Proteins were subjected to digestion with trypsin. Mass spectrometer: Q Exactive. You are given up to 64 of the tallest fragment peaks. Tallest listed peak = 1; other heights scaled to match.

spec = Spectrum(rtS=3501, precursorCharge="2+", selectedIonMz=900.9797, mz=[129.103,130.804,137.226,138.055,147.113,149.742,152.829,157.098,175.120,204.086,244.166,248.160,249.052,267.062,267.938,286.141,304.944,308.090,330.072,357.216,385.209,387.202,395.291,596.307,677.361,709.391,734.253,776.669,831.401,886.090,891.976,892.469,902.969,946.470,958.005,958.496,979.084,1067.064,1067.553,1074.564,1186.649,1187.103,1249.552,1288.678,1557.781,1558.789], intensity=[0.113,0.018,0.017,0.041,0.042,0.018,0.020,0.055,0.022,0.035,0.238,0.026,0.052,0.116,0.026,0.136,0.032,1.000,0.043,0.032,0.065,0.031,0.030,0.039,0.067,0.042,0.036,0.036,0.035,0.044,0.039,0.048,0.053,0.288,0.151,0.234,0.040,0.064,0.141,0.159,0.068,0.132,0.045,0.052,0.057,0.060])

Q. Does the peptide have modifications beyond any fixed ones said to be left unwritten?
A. The answer is no.

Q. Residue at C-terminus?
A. The residue is lysine (K).

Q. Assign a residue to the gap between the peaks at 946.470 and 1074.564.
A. Gap of 128.094 observed, consistent with residue mass 128.095 for lysine (K).

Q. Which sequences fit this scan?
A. GVEVQTIKPGDGQTFPK (99%)

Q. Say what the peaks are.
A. 147.11: y(1), 244.17: y(2), 677.36: y(6), 946.47: y(9), 1074.56: y(10), 1288.68: y(12), 157.10: b(2), 286.14: b(3), 385.21: b(4), 1557.78: b(15), 831.40: y(8)-H2O, 596.31: b(6)-H2O, 709.39: b(7)-H2O, 129.10: a(2), 357.22: a(4), 891.98: precursor-H2O^2+, 892.47: precursor-NH3^2+, 1558.79: b(15) M+1